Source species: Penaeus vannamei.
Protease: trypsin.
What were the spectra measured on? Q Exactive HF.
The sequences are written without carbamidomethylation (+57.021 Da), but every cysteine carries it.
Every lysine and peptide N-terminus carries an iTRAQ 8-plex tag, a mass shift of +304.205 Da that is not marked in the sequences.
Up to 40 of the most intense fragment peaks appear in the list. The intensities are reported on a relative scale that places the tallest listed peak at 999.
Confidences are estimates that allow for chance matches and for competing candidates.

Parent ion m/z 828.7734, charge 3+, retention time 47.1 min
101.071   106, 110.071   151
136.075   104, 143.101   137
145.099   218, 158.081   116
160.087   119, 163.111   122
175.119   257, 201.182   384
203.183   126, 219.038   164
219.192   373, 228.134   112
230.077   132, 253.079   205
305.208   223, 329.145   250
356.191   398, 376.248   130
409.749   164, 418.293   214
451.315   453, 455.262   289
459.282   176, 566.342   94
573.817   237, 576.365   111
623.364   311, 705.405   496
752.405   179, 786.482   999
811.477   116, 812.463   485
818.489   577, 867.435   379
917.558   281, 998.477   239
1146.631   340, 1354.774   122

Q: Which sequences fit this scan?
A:
1) GTIEIVNDVQLMN(deam)EGDK (prob. 99%)

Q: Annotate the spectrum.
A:
| m/z | ion |
|---|---|
| 818.489 | b_5 |
| 705.405 | b_4 |
| 451.315 | y_1 |
| 867.435 | y_5 |
| 1146.631 | b_8 |
| 623.364 | y_3 |
| 917.558 | b_6 |
| 329.145 | int(VND) |
| 998.477 | y_6 |
| 752.405 | y_4 |
| 576.365 | b_3 |
| 101.071 | immonium Q |
| 566.342 | y_2 |

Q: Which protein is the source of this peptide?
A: 60S acidic ribosomal protein P0 (C7M84_022653, A0A3R7T0I1), residues 150 to 166.

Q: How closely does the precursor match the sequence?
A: Theoretical m/z = 828.7752, thus error = -2.2 ppm.

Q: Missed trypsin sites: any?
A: Missed sites: 0.